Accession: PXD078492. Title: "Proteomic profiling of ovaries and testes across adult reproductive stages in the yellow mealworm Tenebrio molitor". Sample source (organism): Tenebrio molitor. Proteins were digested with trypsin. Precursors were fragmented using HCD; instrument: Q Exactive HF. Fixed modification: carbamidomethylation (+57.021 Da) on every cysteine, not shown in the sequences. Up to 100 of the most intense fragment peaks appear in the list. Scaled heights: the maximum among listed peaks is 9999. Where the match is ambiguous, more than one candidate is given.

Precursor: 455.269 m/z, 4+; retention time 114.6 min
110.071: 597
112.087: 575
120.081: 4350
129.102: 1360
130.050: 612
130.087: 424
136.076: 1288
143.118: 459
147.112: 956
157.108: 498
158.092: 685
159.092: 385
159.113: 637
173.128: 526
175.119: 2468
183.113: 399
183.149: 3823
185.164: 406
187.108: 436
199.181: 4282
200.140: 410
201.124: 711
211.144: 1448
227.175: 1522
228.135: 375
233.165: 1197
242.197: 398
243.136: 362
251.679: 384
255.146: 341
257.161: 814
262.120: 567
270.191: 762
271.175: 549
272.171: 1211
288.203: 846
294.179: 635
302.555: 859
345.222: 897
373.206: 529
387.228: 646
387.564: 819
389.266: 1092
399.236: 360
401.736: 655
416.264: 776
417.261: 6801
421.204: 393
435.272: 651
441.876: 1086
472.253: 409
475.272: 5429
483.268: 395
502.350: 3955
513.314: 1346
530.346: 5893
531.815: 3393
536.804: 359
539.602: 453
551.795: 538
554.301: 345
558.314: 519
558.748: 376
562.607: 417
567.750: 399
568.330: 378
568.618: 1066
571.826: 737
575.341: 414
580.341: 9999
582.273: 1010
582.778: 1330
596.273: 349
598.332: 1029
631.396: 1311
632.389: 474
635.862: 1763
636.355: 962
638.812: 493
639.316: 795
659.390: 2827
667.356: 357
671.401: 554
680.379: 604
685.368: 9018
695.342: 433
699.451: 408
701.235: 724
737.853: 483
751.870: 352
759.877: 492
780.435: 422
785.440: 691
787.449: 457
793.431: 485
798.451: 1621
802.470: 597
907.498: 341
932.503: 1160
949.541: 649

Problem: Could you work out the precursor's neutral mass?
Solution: 1817.047 Da, where the mass equals 4 times (m/z − 1.00728).

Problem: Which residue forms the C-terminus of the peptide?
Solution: Arginine (R).

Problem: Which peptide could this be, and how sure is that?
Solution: RLFIEPIFNLFRPR
Probability: 99%
Other possibilities: none close

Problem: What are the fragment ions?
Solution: Imm-R-NH3 112.087, Imm-F 120.081, y_1-H2O 157.108, y_1-NH3 158.092, y_1 175.119, int PI-CO 183.149, int NL-CO 200.140, int PI 211.144, int NL 228.135, a_2 242.197, int IE 243.136, y_2-NH3 255.146, b_4-NH3++ 257.161, int FN 262.120, b_2 270.191, y_2 272.171, y_9+++ 387.228, y_9+++ M+1 387.564, a_3 389.266, y_6++ 401.736, b_3 417.261, b_7++ 435.272, int PIFN 472.253, y_7++ 475.272, a_4 502.350, b_4-NH3 513.314, b_4 530.346, y_8++ 531.815, y_4-NH3 558.314, y_9-NH3++ 571.826, y_4 575.341, y_9++ 580.341, a_5 631.396, y_10-H2O++ 635.862, y_10-NH3++ 636.355, b_5 659.390, y_5-NH3 671.401, y_6-NH3 785.440, y_6 802.470, y_7-NH3 932.503, y_7 949.541

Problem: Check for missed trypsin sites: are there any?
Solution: The number of missed sites is 1: after R1.